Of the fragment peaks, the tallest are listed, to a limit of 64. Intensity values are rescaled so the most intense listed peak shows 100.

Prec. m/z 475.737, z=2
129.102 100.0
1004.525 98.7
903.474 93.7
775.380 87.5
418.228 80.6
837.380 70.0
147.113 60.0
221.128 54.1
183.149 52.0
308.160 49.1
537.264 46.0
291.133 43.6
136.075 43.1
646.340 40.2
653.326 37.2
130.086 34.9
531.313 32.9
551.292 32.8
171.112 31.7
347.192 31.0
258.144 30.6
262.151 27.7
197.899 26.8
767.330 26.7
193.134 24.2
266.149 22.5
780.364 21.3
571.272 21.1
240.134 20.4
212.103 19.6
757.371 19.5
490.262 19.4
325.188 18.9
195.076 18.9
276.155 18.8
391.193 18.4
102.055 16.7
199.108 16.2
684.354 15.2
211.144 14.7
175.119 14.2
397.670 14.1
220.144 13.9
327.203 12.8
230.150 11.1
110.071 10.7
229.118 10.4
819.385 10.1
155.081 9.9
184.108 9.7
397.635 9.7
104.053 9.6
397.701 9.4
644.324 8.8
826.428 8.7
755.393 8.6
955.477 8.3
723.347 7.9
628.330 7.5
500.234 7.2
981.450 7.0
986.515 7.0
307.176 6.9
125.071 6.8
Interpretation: LGGWSTSSR
Certainty: 90%
Lower-ranked matches: -
Explained intensity: 13% | Bond coverage: 6 of 8 | Taxon: Schistosoma mansoni
Explained peaks: b2 at 171.112, y1 at 175.119, y2 at 262.151, y5 at 537.264, y6 at 723.347, y7 at 780.364, y8-H2O at 819.385, y8 at 837.380
Probable second peptide in the scan: NPLPTKEDIAAEK [z=3] - y1 at 147.113, b2 at 212.103, y2 at 276.155, b3 at 325.188, y3 at 347.192, y4 at 418.228, y5 at 531.313, y6 at 646.340, y7 at 775.380, y8 at 903.474, y9 at 1004.525

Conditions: The sample was sourced from Schistosoma mansoni. Sample conditions: material: esophageal fragment of adult worm; time: adult, 45 days after mouse infection. Cleavage enzyme: trypsin. Instrument | Q Exactive HF.